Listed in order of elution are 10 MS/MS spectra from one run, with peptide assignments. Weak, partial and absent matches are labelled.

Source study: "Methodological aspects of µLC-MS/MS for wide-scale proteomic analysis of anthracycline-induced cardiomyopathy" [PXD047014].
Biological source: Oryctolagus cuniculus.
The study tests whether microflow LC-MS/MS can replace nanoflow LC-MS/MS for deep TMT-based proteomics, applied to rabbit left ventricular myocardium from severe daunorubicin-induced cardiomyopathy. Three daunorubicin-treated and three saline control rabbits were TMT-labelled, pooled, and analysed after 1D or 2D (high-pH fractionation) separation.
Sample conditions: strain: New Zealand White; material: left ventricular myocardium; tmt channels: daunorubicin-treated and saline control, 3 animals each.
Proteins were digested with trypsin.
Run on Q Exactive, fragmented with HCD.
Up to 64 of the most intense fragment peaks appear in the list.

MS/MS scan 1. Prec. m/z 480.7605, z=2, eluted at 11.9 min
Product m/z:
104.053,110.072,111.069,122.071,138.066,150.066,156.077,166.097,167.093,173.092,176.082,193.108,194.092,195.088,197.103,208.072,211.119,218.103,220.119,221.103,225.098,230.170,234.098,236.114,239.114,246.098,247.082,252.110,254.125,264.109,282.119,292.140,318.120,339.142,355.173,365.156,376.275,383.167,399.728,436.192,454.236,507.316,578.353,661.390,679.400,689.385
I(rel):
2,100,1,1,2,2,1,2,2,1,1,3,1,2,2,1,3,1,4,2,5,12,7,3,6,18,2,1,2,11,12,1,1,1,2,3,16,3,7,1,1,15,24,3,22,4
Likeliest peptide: GSHTAMK[TMT6plex]
Conf.: 95%
Error: +0.3 ppm
Intensity explained: 79%
Residues the ladder does not order: G1-H3
Explained peaks:
y(1) 376.275
y(2) 507.316
y(3) 578.353
y(4) 679.400
b(3) 282.119
b(4) 383.167
y(4)-H2O 661.390
y(5)-H2O²⁺ 399.728
b(3)-H2O 264.109
b(4)-H2O 365.156
b(5)-H2O 436.192
a(3) 254.125
a(4) 355.173
internal-TA 173.092
internal-SH-CO 197.103
internal-HT-CO 211.119
internal-HT-H2O 221.103
internal-SH 225.098
internal-HT 239.114
imm. M 104.053
imm. H 110.072
whole tag 230.170

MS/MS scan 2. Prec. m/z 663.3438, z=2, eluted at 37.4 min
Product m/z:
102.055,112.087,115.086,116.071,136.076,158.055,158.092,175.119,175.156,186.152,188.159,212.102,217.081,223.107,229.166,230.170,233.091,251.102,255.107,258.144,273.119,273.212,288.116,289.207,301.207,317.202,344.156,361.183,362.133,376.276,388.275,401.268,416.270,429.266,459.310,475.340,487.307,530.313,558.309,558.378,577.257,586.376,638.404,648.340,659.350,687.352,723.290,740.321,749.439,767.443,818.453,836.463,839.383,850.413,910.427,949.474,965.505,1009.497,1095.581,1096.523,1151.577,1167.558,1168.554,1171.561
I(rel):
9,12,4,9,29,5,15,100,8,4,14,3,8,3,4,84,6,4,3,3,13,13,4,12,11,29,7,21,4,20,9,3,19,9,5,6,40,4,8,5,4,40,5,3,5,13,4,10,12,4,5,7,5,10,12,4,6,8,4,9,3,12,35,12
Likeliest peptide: [TMT6plex]-SVAVYSEADR
Conf.: 90%
Error: -7.2 ppm
Intensity explained: 69%
Residues the ladder does not order: A8-D9
Explained peaks:
y(1) 175.119
y(3) 361.183
y(5) 577.257
y(6) 740.321
y(7) 839.383
y(8) 910.427
y(9) 1009.497
b(1) 317.202
b(2) 416.270
b(3) 487.307
b(4) 586.376
b(5) 749.439
b(6) 836.463
b(7) 965.505
b(9) 1151.577
y(1)-NH3 158.092
y(2)-NH3 273.119
y(3)-NH3 344.156
y(6)-NH3 723.290
b(6)-H2O 818.453
a(1) 289.207
a(2) 388.275
a(3) 459.310
a(4) 558.378
internal-SE 217.081
internal-YS-CO 223.107
internal-YS-H2O 233.091
internal-YS 251.102
internal-SEA 288.116
imm. E 102.055
imm. R-NH3 112.087
imm. Y 136.076
whole tag 230.170

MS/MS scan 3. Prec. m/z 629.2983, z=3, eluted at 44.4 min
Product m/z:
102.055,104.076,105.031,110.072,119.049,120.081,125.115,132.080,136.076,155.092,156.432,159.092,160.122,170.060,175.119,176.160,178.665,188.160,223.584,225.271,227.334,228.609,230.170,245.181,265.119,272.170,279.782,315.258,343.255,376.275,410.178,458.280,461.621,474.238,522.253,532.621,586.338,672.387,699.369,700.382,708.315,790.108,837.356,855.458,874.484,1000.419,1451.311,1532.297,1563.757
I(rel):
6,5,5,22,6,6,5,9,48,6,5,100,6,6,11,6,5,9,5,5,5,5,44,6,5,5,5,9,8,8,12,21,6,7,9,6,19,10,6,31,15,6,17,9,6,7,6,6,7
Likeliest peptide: [TMT6plex]-IDQNWYEGEH[Oxidation]HGR
Conf.: 35%
Alternative assignments: [TMT6plex]-IDQNWYEGEHH[Oxidation]GR [35%]
The fragments leave the site open.
Explained peaks, assuming the first:
y(1) 175.119
y(4) 522.253
y(6) 708.315
y(7) 837.356
y(8) 1000.419
b(1) 343.255
b(2) 458.280
b(3) 586.338
b(4) 700.382
y(7)-H2O²⁺ 410.178
a(1) 315.258
a(4) 672.387
imm. E 102.055
imm. H 110.072
imm. Y 136.076
imm. W 159.092
whole tag 230.170

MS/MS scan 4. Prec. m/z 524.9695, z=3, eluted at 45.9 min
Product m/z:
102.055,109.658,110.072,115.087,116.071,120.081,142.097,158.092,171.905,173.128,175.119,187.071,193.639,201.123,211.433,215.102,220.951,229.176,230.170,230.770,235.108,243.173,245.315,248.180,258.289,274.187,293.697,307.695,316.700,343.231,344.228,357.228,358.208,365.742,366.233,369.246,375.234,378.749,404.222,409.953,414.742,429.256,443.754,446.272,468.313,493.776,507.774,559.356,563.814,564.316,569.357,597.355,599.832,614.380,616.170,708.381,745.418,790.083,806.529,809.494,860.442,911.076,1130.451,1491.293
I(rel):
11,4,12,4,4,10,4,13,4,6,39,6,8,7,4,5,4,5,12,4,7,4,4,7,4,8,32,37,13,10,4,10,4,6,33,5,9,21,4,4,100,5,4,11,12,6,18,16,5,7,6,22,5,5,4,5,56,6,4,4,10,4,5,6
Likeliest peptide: [TMT6plex]-RVEVN[Deamidated]GELATVR
Conf.: 99%
Error: +2.1 ppm
Intensity explained: 62%
Residues the ladder does not order: G6-E7
Explained peaks:
y(1) 175.119
y(2) 274.187
y(3) 375.234
y(4) 446.272
y(5) 559.356
y(7) 745.418
y(8) 860.442
b(1)²⁺ 193.639
b(2)²⁺ 243.173
b(3) 614.380
b(3)²⁺ 307.695
b(4)²⁺ 357.228
b(5)²⁺ 414.742
b(7)²⁺ 507.774
b(8)²⁺ 564.316
b(9)²⁺ 599.832
y(1)-NH3 158.092
y(3)-NH3 358.208
b(2)-NH3 468.313
b(3)-NH3 597.355
internal-TV-CO 173.128
internal-GE 187.071
internal-TV 201.123
internal-VN[Deamidated] 215.102
imm. E 102.055
whole tag 230.170

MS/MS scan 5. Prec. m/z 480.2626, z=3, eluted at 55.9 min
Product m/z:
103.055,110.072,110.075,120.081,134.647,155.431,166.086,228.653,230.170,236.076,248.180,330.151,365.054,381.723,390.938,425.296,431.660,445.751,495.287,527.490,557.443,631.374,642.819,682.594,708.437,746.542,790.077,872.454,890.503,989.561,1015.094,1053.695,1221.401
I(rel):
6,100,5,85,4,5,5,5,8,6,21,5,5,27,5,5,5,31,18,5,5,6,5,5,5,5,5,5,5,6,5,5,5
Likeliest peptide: [TMT6plex]-SGSSQSTSRRR isolated at M+1
Conf.: 35%
Explained peaks:
y(6)²⁺ 381.723
y(7) 890.503
y(7)²⁺ 445.751
whole tag 230.170

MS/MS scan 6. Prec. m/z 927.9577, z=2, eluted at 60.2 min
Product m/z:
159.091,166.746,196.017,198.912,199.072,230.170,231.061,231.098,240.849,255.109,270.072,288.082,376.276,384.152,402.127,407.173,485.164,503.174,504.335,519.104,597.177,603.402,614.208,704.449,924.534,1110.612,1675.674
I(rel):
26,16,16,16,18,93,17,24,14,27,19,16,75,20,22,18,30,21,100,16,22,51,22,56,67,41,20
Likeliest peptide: DDGNTEIWGYTVQK[TMT6plex]
Conf.: 99%
Error: +0.5 ppm
Intensity explained: 79%
Residues the ladder does not order: E6-I7, G9-Y10
Explained peaks:
y(1) 376.276
y(2) 504.335
y(3) 603.402
y(4) 704.449
y(6) 924.534
y(7) 1110.612
b(2) 231.061
b(3) 288.082
b(4) 402.127
b(5) 503.174
b(3)-H2O 270.072
b(5)-H2O 485.164
b(6)-H2O 614.208
internal-TE 231.098
internal-WGY 407.173
imm. W 159.091
whole tag 230.170

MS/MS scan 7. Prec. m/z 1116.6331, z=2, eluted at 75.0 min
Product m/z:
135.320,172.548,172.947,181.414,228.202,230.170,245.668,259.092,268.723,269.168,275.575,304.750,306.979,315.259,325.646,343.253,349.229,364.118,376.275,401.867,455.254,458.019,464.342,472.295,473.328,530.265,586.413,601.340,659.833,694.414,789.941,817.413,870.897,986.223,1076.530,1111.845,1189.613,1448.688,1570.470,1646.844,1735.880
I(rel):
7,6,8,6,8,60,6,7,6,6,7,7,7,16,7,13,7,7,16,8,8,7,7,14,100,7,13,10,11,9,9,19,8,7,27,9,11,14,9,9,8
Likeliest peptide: [TMT6plex]-IEETDTTGIEEVVIPK[TMT6plex] isolated at M+1
Conf.: 99%
Intensity explained: 58%
Residues the ladder does not order: T4-D5, T6-G8, E10-V13
Explained peaks:
y(1) 376.275
y(2) 473.328
y(3) 586.413
b(1) 343.253
b(2) 472.295
b(3) 601.340
b(5) 817.413
b(8) 1076.530
b(9) 1189.613
a(1) 315.259
internal-EE 259.092
whole tag 230.170

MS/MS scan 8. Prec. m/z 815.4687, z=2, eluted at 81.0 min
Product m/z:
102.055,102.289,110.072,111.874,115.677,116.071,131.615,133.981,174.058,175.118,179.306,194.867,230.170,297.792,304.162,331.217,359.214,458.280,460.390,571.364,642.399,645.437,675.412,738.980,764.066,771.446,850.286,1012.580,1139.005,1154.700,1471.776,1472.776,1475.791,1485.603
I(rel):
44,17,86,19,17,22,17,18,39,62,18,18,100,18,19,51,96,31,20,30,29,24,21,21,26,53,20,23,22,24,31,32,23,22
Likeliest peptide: [TMT6plex]-EVLAELQALEER isolated at M+1
Conf.: 90%
Intensity explained: 48%
Residues the ladder does not order: L6-Q7, A8-E10
Explained peaks:
y(1) 175.118
y(2) 304.162
b(1) 359.214
b(2) 458.280
b(3) 571.364
b(4) 642.399
b(5) 771.446
b(7) 1012.580
a(1) 331.217
imm. E 102.055
whole tag 230.170

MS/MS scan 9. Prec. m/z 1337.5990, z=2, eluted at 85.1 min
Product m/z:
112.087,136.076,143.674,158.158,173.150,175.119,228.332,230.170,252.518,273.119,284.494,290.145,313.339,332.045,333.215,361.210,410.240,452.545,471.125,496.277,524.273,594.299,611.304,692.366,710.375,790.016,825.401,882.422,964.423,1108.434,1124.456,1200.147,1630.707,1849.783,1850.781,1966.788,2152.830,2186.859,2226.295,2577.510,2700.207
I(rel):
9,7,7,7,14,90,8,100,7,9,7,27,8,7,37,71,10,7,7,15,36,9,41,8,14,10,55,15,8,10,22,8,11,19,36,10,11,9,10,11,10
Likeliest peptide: [TMT6plex]-MYSVN[Deamidated]GYTFGSLPGLSMC[Methylthio]AEDR
Conf.: 90%
Error: +1.8 ppm
Intensity explained: 75%
Residues the ladder does not order: Y7-L12, P13-E20
Explained peaks:
y(1) 175.119
y(2) 290.145
y(10) 1124.456
y(17) 1849.783
b(1) 361.210
b(2) 524.273
b(3) 611.304
b(4) 710.375
b(5) 825.401
b(6) 882.422
y(2)-NH3 273.119
b(4)-H2O 692.366
a(1) 333.215
a(2) 496.277
imm. R-NH3 112.087
imm. Y 136.076
whole tag 230.170
y(17) M+1 1850.781

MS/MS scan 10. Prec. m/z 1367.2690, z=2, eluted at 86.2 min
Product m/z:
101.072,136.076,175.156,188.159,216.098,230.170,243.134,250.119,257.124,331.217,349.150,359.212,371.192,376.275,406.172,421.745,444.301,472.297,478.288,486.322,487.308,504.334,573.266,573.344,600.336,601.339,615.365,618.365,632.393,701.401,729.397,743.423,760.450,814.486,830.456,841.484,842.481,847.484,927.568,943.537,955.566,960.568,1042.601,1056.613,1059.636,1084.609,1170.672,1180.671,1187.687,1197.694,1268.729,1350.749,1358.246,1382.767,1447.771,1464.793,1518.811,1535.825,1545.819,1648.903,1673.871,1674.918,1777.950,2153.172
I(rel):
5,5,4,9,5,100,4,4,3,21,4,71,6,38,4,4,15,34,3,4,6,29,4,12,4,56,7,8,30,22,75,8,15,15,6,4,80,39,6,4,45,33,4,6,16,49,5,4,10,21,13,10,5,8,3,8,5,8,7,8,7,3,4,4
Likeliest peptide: [TMT6plex]-EIEQLIELANYQVLSQQQK[TMT6plex] isolated at M+1
Conf.: 99%
Intensity explained: 93%
Residues the ladder does not order: none
Explained peaks:
y(1) 376.275
y(2) 504.334
y(3) 632.393
y(4) 760.450
y(5) 847.484
y(6) 960.568
y(7) 1059.636
y(8) 1187.687
y(9) 1350.749
y(10) 1464.793
y(11) 1535.825
y(13) 1777.950
b(1) 359.212
b(2) 472.297
b(3) 601.339
b(4) 729.397
b(5) 842.481
b(6) 955.566
b(7) 1084.609
b(8) 1197.694
b(9) 1268.729
b(10) 1382.767
y(2)-H2O 486.322
y(2)-NH3 487.308
y(3)-NH3 615.365
y(4)-NH3 743.423
y(5)-NH3 830.456
y(6)-NH3 943.537
y(7)-NH3 1042.601
y(8)-NH3 1170.672
y(10)-NH3 1447.771
y(11)-NH3 1518.811
b(8)-NH3 1180.671
a(1) 331.217
a(2) 444.301
a(3) 573.344
a(4) 701.401
a(5) 814.486
a(6) 927.568
a(7) 1056.613
prec-NH3²⁺ 1358.246
internal-SQ 216.098
internal-IE 243.134
internal-QQ 257.124
internal-ANY 349.150
internal-IEQ 371.192
internal-NYQ 406.172
imm. Q 101.072
imm. Y 136.076
whole tag 230.170